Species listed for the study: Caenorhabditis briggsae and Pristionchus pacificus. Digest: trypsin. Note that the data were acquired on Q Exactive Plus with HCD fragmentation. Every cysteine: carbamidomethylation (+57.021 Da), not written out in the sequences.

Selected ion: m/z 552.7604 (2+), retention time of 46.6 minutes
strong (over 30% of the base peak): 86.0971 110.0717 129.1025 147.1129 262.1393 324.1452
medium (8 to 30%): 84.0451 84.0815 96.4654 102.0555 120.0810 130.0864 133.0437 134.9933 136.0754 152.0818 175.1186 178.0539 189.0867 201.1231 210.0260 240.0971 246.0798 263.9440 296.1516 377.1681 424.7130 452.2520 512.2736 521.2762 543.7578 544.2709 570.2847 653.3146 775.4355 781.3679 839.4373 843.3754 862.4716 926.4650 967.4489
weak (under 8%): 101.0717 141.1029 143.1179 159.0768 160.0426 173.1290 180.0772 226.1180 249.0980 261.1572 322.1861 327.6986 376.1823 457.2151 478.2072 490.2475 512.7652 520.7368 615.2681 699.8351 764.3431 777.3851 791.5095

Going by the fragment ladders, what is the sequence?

The precursor m/z of 552.7604 at charge 2+ translates to a neutral mass of 1103.506 Da.

y ladder, read from the C-terminal end, beginning with water plus a proton (19.018):
y1 147.1129: +128.0951 = K
y2 262.1393: +115.0264 = D
y3 377.1681: +115.0288 = D
y4 490.2475: +113.0794 = L/I
y5 653.3146: +163.0671 = Y
y6 781.3679: +128.0533 = Q
y7 967.4489: +186.0810 = W
From the last y ion to the intact peptide (MH+): 137.06 = H

The b series goes from the N-terminus, and its starting value is a proton (1.007):
b2 324.1452: +323.1379 = a gap, perhaps H + W
b4 615.2681: +291.1229 = a gap, perhaps Q + Y
b6 843.3754: +228.1073 = a gap, perhaps D + L/I, or E + V, or M + P
MH+ minus water minus the last b ion: 243.13 = a gap, perhaps D + K, or R + S

Sequence matched: HWQYLDDK (theoretical mass 1103.504 Da). The ladders do not distinguish L from I.

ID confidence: 0.99
Interpreted peaks:
84.0451 immonium Q-17
84.0815 immonium K-17
86.0971 immonium L/I
101.0717 immonium Q
110.0717 immonium H
129.1025 y(1)-18
130.0864 y(1)-17
136.0754 immonium Y
147.1129 y(1)
262.1393 y(2)
296.1516 a(2)
324.1452 b(2)
377.1681 y(3)
478.2072 WQY internal
490.2475 y(4)
543.7578 precursor-18^2+
615.2681 b(4)
653.3146 y(5)
764.3431 y(6)-17
781.3679 y(6)
843.3754 b(6)
967.4489 y(7)